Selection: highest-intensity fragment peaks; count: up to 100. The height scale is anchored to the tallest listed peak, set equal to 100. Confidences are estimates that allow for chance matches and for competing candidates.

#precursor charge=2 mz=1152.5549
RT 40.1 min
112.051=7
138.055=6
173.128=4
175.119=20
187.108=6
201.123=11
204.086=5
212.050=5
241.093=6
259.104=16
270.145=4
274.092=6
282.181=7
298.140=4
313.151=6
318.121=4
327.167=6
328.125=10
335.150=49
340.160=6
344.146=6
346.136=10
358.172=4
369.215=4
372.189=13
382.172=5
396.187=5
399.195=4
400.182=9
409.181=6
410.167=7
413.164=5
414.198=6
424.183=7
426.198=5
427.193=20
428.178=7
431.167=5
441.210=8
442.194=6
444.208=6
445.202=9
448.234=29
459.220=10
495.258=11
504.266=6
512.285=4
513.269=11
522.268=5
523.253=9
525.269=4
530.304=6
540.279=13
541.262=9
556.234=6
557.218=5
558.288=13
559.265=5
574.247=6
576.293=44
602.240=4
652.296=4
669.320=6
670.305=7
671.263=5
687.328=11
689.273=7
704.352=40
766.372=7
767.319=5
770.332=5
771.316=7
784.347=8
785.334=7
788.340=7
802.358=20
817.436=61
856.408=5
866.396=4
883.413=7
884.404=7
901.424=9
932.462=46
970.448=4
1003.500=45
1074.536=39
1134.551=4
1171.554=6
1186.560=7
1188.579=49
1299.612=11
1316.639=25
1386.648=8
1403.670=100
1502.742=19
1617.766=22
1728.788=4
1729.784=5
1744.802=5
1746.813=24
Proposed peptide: LSGNSVEDVSQNAADLQQIC[Carbamidomethyl]R
Confidence: 90%
Modified residues: carbamidomethylation on C20; Formula: C92H154N30O37S; Monoisotopic mass: 2303.0812 Da; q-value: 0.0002; Neutral mass: 2303.095 Da
Fragment annotation:
175.119 y1
335.150 y2
448.234 y3
576.293 y4
704.352 y5
817.436 y6
932.462 y7
1003.500 y8
1074.536 y9
1188.579 y10
1316.639 y11
1403.670 y12
1502.742 y13
1617.766 y14
1746.813 y15
201.123 b2
372.189 b4
459.220 b5
558.288 b6
687.328 b7
802.358 b8
901.424 b9
318.121 y2-NH3
559.265 y4-NH3
1171.554 y10-NH3
1299.612 y11-NH3
1386.648 y12-NH3
1729.784 y15-NH3
441.210 b5-H2O
442.194 b5-NH3
540.279 b6-H2O
541.262 b6-NH3
669.320 b7-H2O
670.305 b7-NH3
784.347 b8-H2O
785.334 b8-NH3
883.413 b9-H2O
884.404 b9-NH3
970.448 b10-H2O
173.128 a2
187.108 int. SV
241.093 int. SGN-H2O
259.104 int. SGN
344.146 int. VED
346.136 int. SGNS
358.172 int. GNSV

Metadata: Source organism: Saccharomyces cerevisiae. Recorded for this sample: material: affinity-purified protein complexes from cell lysate; medium: YPD rich medium; time: grown to OD600 1.0; extract: anti-FLAG or IgG bead affinity purification, on-bead trypsin digest. Digestion was done with trypsin. The peptide ions were fragmented by HCD; the mass spectrometer was Q Exactive HF.